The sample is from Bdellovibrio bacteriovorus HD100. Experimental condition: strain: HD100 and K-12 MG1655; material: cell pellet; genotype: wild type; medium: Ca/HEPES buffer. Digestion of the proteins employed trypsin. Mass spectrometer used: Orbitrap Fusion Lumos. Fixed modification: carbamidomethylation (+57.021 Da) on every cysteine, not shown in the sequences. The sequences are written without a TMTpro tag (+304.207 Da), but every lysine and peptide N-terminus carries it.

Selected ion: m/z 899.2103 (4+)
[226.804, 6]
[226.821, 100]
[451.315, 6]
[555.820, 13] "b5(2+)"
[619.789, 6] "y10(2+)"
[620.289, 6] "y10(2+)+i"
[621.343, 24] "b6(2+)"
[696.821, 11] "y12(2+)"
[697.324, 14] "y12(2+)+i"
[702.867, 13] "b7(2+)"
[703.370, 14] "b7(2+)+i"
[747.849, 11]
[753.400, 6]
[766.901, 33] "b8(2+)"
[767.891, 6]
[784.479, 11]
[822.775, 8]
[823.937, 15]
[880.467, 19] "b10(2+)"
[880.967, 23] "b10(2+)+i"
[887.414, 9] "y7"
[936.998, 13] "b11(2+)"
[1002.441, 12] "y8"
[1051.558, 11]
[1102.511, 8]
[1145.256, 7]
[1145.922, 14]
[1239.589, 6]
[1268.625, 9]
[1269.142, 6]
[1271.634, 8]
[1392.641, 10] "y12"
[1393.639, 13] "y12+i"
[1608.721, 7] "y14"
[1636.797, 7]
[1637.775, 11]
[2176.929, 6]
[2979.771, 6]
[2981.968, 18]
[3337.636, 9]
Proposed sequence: SKDGNMYQINLIDTPGHVDFSYEVSR, fairly high
PTMs: only the fixed ones
Monoisotopic mass: 3592.8117 Da
Share of listed intensity explained: 45%
Backbone bonds with an ion: 11 of 25
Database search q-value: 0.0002
Protein match: Elongation factor 4 (lepA, P60930)
Organism: Bdellovibrio bacteriovorus
Observed mass: 3592.812 Da
Stretches of unproven order: S1-N5, I9-N10, D13-T14, P15-G16, H17-V18, F20-R26